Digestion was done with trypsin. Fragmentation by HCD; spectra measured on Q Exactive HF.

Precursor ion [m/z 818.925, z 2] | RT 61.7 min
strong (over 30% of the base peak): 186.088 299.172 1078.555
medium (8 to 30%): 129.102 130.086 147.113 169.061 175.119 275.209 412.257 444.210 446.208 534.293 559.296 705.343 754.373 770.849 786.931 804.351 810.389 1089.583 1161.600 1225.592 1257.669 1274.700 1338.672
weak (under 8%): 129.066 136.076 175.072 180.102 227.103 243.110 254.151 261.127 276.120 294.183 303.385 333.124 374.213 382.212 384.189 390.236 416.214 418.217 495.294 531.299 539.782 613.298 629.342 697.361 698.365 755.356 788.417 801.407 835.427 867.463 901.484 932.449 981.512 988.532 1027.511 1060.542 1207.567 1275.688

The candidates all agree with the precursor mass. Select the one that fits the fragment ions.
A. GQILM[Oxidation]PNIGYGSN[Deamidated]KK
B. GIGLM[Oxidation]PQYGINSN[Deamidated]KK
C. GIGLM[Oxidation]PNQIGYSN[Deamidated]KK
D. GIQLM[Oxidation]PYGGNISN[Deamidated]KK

A, peptide GQILM[Oxidation]PNIGYGSN[Deamidated]KK. Totals of matched b and y ions: 17 for A, 3 for B, 4 for C and 12 for D.

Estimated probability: 99%
Labelled peaks: 129.102: y1-H2O, 130.086: y1-NH3, 136.076: Y immonium, 147.113: y1, 169.061: b2-NH3, 186.088: b2, 261.127: int LM[Oxidation], 275.209: y2, 299.172: b3, 374.213: int ILM[Oxidation], 382.212: int PNIG, 390.236: y3, 412.257: b4, 495.294: b5-CH4SO, 531.299: a5, 534.293: y5, 539.782: y10++, 559.296: b5, 613.298: y11++, 697.361: y6, 754.373: y7, 867.463: y8, 981.512: y9, 1060.542: y10-H2O, 1078.555: y10, 1161.600: y11-CH4SO, 1207.567: y11-H2O, 1225.592: y11, 1338.672: y12